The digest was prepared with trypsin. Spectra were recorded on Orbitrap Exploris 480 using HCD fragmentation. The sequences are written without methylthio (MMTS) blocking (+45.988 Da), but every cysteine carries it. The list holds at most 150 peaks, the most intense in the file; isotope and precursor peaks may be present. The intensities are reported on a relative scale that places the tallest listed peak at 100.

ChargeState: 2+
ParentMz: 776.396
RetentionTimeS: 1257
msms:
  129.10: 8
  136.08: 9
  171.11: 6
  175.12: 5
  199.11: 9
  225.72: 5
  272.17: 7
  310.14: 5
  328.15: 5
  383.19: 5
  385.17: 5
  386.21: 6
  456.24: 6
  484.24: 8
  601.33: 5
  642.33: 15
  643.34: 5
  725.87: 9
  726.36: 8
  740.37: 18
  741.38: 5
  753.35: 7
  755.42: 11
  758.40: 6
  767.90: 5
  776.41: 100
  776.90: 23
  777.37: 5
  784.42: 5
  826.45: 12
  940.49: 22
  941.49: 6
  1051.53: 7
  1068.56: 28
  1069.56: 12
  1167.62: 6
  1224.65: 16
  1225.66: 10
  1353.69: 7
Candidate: TPEGVQNALQQNPR, 99%
Calculated mass: 1550.7801 Da
Matched intensity: 53%
Bonds covered: 12 of 13
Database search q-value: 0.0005
Precursor neutral mass: 1550.777 Da
Order taken from the database: none
Labelled peaks:
1068.56,y9
940.49,y8
1224.65,y11
642.33,y5
826.45,y7
1069.56,y9 13C
755.42,y6
1225.66,y11 13C
199.11,b2
725.87,y13 2+
484.24,b5
1051.53,y9-NH3
272.17,y2
1353.69,y12
386.21,y3
941.49,y8 13C
456.24,a5
1167.62,y10
171.11,a2
175.12,y1
310.14,b3-H2O
643.34,y5 13C
383.19,internal PEGV
385.17,b4
328.15,b3